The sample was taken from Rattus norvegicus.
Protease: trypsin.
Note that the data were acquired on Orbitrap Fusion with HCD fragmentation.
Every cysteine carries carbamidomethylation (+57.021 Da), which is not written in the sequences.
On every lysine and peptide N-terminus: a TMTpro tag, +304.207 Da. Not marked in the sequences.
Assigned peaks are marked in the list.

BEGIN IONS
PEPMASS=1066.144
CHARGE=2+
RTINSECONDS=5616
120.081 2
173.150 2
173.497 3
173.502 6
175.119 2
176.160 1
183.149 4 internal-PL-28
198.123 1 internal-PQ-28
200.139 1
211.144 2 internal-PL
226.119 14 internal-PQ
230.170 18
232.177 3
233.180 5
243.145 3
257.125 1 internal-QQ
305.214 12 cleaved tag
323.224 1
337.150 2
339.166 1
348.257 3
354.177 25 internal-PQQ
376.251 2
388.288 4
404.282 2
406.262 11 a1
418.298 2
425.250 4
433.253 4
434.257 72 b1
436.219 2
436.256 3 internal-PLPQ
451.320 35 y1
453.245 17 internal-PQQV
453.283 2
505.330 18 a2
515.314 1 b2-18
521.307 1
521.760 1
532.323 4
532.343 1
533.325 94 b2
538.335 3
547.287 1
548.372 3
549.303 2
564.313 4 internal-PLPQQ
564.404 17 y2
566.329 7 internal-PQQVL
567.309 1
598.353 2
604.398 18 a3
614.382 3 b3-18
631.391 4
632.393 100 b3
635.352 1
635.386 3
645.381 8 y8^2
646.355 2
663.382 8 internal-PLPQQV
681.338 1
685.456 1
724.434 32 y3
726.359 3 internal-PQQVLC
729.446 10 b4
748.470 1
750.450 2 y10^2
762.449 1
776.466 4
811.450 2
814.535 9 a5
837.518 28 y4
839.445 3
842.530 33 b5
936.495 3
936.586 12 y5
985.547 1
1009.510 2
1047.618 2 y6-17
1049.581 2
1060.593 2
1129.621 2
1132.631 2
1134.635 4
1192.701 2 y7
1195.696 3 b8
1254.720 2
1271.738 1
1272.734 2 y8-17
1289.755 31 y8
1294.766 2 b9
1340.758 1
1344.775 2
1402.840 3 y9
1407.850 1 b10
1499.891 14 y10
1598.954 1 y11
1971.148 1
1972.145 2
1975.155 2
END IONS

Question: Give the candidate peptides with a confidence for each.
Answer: EVVPLPQQVLCLK
Confidence in the match: 0.99

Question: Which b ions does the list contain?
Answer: b1, b2, b3, b4, b5, b8, b9 and b10.